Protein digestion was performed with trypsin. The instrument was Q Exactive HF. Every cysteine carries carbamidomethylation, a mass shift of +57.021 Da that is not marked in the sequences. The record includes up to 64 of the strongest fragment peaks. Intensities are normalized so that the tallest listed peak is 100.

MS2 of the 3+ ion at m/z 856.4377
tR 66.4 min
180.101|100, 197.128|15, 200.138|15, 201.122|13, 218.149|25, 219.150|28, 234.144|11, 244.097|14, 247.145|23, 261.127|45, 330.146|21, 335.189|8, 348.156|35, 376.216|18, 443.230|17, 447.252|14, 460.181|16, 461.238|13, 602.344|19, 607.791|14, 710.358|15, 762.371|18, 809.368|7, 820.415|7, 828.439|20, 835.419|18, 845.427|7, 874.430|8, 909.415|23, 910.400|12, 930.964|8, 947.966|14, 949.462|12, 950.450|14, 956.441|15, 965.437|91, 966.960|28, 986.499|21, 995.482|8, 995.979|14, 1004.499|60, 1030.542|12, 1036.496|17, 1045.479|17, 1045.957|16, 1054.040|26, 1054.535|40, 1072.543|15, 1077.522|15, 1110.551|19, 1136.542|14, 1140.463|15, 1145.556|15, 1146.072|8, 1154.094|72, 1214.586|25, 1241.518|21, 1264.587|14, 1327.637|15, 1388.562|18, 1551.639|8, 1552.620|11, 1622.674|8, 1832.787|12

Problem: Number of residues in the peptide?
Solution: 23 residues long.

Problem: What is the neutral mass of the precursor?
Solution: 2566.291 Da, i.e. (m/z − 1.00728) × 3.

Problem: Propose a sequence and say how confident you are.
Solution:
1) LM(+15.99)SLVNNTTHLIHQEEMLASAKA [very high]

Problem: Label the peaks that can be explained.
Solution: y4-NH3++ = 180.10 | b2-CH4SO = 197.13 | y2-H2O = 200.14 | y2-NH3 = 201.12 | y2 = 218.15 | b2 = 261.13 | b3-H2O = 330.15 | b3 = 348.16 | y4 = 376.22 | b4-H2O = 443.23 | y5 = 447.25 | b4 = 461.24 | y11++ = 607.79 | y8 = 820.42 | b15++ = 874.43 | y9 = 949.46 | b17-H2O++ = 995.48 | b17-NH3++ = 995.98 | b17++ = 1004.50 | y19++ = 1054.04 | y19++ iso1 = 1054.54 | y10 = 1077.52 | y21-NH3++ = 1145.56 | y21++ = 1154.09 | y11 = 1214.59